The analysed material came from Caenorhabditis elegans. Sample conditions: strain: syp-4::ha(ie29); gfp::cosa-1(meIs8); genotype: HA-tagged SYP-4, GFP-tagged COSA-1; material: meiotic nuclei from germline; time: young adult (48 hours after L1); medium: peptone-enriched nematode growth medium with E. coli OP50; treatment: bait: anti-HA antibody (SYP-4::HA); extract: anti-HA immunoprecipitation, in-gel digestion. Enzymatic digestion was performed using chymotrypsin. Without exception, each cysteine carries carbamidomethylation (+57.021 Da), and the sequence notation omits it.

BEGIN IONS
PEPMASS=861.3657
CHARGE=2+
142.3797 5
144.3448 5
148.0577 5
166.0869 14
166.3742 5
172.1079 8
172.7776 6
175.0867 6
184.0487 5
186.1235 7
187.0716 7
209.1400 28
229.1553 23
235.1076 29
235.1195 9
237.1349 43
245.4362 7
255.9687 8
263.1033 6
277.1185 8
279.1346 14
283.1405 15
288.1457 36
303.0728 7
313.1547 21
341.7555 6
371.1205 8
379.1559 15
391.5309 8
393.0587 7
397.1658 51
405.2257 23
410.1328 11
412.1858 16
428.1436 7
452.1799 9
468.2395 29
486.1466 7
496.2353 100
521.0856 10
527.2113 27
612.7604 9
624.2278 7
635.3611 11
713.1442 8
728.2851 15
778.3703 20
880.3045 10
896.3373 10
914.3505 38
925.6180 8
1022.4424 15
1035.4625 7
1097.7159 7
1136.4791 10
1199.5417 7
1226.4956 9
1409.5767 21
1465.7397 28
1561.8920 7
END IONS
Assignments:
166.0869 y(1)+ +F
313.1547 y(2)+ +F
1226.4956 y(11)+
237.1349 b(2)+ +HV
397.1658 b(3)+ +C
496.2353 b(4)+ +V
778.3703 b(7)+ +PGQ
1022.4424 b(9)+ +ED
1136.4791 b(10)+ +N
1409.5767 b(13)+ +SAD
379.1559 b(3)-H2O+
209.1400 a(2)+
468.2395 a(4)+
283.1405 int. PGQ
412.1858 int. PGQE
527.2113 int. PGQED
Sequence: HVCVPGQEDNSADFF - 99%
Modifications: only the fixed ones; Calculated mass: 1720.7151 Da; Mass error: +1.0 ppm; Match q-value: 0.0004; Protein match: Uncharacterized protein ZK1073.1 (ZK1073.1, O02485); Residues: 69-83; Taxon: Caenorhabditis elegans; Residues the ladder does not order: H1-V2, P5-Q7, E8-D9, S11-D13